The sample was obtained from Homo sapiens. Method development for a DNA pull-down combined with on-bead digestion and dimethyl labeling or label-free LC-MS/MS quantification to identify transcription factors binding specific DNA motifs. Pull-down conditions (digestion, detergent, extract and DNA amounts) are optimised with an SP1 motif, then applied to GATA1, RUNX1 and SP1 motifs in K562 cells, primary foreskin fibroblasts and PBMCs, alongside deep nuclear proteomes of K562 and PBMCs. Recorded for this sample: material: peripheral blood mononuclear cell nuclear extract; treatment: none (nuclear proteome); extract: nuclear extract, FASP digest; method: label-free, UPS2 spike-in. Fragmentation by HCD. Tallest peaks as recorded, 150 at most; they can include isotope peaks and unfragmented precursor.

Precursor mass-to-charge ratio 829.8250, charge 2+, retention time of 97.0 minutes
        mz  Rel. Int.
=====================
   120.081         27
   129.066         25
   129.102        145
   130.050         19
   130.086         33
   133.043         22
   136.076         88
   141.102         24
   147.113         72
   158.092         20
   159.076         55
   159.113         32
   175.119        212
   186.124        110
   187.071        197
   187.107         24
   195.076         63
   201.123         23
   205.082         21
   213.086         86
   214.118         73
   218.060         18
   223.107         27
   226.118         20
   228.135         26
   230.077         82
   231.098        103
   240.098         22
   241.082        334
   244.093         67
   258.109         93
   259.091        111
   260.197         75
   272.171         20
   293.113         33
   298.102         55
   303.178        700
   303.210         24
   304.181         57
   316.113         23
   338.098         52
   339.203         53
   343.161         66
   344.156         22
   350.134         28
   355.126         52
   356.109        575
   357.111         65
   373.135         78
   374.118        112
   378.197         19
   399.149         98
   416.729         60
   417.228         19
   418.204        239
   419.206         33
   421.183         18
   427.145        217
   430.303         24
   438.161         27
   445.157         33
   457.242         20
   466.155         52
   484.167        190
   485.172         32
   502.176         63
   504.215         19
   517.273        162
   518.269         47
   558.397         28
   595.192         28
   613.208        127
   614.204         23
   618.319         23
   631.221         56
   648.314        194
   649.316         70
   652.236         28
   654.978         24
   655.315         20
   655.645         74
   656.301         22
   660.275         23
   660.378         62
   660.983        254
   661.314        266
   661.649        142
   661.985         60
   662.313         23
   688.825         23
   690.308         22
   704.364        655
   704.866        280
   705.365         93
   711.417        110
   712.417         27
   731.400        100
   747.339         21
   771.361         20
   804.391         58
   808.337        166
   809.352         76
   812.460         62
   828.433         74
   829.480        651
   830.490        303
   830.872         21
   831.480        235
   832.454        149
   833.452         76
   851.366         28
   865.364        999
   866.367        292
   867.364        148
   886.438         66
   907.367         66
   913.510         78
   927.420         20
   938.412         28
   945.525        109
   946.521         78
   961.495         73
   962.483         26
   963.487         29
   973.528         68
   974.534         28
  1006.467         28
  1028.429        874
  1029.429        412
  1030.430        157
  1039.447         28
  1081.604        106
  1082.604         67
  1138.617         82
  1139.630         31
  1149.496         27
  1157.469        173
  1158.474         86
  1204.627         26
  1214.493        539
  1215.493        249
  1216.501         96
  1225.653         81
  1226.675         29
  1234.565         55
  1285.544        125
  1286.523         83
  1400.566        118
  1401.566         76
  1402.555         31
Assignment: EEDAGEYGC[+57.0215]MVDGAR
Assignment confidence: 0.99
Elemental formula: C65H99N19O28S2
Precursor mass error: +0.4 ppm
Matched intensity: 55%
Organism: Homo sapiens
Observed mass: 1657.635 Da
Peak assignments:
AG internal 129.066
immonium C(cam) 133.043
immonium Y 136.076
y(1)-NH3 158.092
DA-CO internal 159.076
y(1) 175.119
DA internal 187.071
GC[+57.0215] internal 218.060
a(2) 231.098
AGE-H2O internal 240.098
b(2)-H2O 241.082
DAG internal 244.093
AGE internal 258.109
b(2) 259.091
EY internal 293.113
EDA-H2O internal 298.102
y(3) 303.178
y(3) 13C 304.181
EDA internal 316.113
VDGA internal 343.161
GEY internal 350.134
b(3)-H2O 356.109
b(3)-H2O 13C 357.111
EDAG internal 373.135
b(3) 374.118
y(4) 418.204
y(4) 13C 419.206
b(4)-H2O 427.145
b(4) 445.157
b(5)-H2O 484.167
b(5)-H2O 13C 485.172
b(5) 502.176
y(5) 517.273
b(6)-H2O 613.208
b(6) 631.221
y(6) 648.314
y(6) 13C 649.316
y(7) 808.337
y(8) 865.364
y(8) 13C 866.367
y(8) 13C2 867.364
y(9) 1028.429
y(9) 13C 1029.429
y(9) 13C2 1030.430
y(10) 1157.469
y(10) 13C 1158.474
y(11) 1214.493
y(11) 13C 1215.493
y(11) 13C2 1216.501
y(13) 1400.566
y(13) 13C 1401.566